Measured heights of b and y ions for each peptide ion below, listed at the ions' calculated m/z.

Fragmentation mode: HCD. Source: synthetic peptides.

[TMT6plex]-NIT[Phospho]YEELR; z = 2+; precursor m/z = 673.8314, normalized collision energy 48
175.119 100 y(1)
288.203 73 y(2)
344.213 82 b(1)
417.246 14 y(3)
457.297 22 b(2)
546.288 4 y(4)
709.352 6 y(5)

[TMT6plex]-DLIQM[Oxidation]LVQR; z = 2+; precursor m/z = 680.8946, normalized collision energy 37
175.119 100 y(1)
303.178 10 y(2)
345.197 94 b(1)
402.246 13 y(3)
458.281 71 b(2)
515.330 21 y(4)
571.365 100 b(3)
699.424 83 b(4)
790.424 10 y(6)
846.459 34 b(5)
903.508 9 y(7)
959.543 23 b(6)
1016.592 9 y(8)
1058.612 8 b(7)
1186.670 10 b(8)

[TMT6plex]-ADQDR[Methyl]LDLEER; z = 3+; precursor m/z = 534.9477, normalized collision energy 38
175.119 98 y(1)
301.207 10 b(1)
304.162 100 y(2)
415.222 10 b(5)++
416.234 63 b(2)
433.204 6 y(3)
472.762 31 y(7)++
529.277 99 b(7)++
530.275 46 y(8)++
544.293 10 b(3)
546.288 50 y(4)
585.819 22 b(8)++
594.304 32 y(9)++
650.341 47 b(9)++
659.320 43 b(4)
661.315 30 y(5)
714.862 21 b(10)++
774.399 23 y(6)